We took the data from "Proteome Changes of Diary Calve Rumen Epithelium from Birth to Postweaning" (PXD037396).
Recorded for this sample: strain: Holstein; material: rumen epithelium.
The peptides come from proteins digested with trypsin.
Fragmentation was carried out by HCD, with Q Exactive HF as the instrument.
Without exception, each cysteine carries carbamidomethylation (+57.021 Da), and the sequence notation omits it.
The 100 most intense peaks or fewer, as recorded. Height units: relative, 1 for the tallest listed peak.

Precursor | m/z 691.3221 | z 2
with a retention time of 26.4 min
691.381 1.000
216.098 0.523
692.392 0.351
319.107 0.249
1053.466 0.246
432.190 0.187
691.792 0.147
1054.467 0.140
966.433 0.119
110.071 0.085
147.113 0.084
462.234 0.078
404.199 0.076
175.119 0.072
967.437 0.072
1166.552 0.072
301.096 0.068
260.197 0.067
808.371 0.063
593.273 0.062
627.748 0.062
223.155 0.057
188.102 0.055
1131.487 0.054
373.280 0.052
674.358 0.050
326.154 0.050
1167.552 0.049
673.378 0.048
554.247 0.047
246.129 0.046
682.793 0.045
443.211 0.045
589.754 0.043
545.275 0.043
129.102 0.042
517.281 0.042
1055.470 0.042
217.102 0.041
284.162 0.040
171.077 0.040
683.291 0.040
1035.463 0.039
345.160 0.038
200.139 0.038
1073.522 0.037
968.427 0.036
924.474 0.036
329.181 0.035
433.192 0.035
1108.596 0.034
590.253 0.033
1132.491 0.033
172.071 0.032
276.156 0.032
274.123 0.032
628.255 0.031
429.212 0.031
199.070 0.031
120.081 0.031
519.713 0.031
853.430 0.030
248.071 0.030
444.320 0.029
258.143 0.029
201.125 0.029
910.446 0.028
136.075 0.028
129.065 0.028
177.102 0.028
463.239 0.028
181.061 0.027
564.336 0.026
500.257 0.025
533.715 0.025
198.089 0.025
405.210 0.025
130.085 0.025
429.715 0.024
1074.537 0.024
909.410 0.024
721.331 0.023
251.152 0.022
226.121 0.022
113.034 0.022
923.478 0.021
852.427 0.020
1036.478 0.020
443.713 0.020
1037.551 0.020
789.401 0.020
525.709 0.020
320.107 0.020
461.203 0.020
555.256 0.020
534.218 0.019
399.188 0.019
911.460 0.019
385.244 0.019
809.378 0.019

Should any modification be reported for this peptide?
Negative.

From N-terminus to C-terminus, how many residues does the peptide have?
It has 12 residues.

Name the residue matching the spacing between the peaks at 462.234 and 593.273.
The residue mass of methionine (M) is 131.040, which matches the gap of 131.039.

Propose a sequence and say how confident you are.
TNISGTSQMWEK 0.99

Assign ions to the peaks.
ion	m/z
y1	147.113
y2	276.156
y3	462.234
y4	593.273
y5	721.331
y6	808.371
y7	909.410
y8	966.433
y9	1053.466
y10	1166.552
b2	216.098
b3	329.181
y1-H2O	129.102
y1-NH3	130.085
y2-H2O	258.143
y9-H2O	1035.463
b2-H2O	198.089
b2-NH3	199.070
b4-NH3	399.188
a2	188.102
b2+i	217.102
y3+i	463.239
y6+i	809.378
y8+i	967.437
y9+i	1054.467
y9+2i	1055.470
y10+i	1167.552

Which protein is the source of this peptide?
17-beta hydroxysteroid dehydrogenase 2 (HSD17B2, Q0PHW6), residues 268 to 279.

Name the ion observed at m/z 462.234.
That peak, m/z 462.234, is y3: the last 3 residues (WEK), charge 1+.

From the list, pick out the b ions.
b2 and b3.